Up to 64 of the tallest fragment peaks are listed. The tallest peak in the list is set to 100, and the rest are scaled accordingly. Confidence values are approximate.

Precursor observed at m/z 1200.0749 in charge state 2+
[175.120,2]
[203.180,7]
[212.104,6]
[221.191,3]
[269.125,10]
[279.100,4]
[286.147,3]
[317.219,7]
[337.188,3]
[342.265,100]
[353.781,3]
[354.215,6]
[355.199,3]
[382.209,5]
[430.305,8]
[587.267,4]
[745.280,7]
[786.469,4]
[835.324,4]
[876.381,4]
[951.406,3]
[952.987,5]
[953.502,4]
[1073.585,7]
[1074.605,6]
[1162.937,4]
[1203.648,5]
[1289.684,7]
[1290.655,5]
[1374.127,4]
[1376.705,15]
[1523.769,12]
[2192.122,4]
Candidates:
  ESYDPNGLFSSEWTDQILGIK, probability 90%
Mass error: +1.0 ppm; Bonds covered: 8 of 20; Measured neutral mass: 2398.135 Da
Matched peaks:
- y12+, 1376.71
- y13+, 1523.77
- int PNG, 269.13
- y4+, 430.31
- y3+, 317.22
- y9+, 1073.59
- y11+, 1289.68
- b7-H2O+, 745.28
- y17++, 952.99
- int PNGL, 382.21
- b8+, 876.38
- y7+, 786.47

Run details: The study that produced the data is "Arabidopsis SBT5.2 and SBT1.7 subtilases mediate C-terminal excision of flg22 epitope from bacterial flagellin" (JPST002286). Digestion enzyme: trypsin. The instrument was Q Exactive, and the fragmentation method was HCD.